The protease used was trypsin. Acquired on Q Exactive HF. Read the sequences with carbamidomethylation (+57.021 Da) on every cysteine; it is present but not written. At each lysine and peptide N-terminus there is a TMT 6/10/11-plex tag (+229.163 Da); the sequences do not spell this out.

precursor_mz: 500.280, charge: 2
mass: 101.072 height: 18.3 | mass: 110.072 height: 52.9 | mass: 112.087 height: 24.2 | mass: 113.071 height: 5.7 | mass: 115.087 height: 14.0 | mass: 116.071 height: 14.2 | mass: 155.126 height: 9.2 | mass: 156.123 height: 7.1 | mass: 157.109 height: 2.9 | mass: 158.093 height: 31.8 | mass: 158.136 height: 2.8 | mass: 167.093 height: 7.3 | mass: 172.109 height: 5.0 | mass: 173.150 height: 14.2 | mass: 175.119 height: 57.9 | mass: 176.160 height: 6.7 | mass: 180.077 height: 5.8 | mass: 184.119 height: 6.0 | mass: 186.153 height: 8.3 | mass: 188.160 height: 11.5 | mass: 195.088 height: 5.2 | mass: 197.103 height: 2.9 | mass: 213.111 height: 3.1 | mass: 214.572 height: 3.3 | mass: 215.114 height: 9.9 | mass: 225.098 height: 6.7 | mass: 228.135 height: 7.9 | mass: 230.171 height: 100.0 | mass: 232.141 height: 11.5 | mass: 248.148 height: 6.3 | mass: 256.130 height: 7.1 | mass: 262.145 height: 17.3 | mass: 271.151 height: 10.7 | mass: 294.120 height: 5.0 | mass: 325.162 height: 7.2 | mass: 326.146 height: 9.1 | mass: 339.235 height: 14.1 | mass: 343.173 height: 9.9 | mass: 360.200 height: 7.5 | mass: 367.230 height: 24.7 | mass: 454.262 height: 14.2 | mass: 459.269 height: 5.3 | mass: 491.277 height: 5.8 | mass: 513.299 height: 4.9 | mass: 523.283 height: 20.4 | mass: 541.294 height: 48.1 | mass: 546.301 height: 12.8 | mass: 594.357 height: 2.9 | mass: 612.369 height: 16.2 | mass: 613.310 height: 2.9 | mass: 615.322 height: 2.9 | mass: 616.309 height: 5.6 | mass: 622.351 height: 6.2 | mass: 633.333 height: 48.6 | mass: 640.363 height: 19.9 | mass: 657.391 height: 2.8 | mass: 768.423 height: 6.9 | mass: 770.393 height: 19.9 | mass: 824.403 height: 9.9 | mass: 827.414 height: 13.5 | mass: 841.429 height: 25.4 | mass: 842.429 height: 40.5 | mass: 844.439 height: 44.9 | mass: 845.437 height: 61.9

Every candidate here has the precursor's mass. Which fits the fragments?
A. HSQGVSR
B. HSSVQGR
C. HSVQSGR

The peptide is HSSVQGR (B).

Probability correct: 99%
Matched peaks:
230.171  whole tag
175.119  y1
110.072  immonium H
633.333  y6
541.294  b3
158.093  y1-NH3
367.230  b1
112.087  immonium R-NH3
523.283  b3-H2O
640.363  b4
101.072  immonium Q
612.369  a4
454.262  b2
339.235  a1
546.301  y5
232.141  y2
343.173  y3-NH3
215.114  y2-NH3
228.135  internal VQ
360.200  y3
768.423  b5
622.351  b4-H2O
491.277  precursor-H2O²⁺
616.309  y6-NH3
459.269  y4
513.299  a3
157.109  y1-H2O
615.322  y6-H2O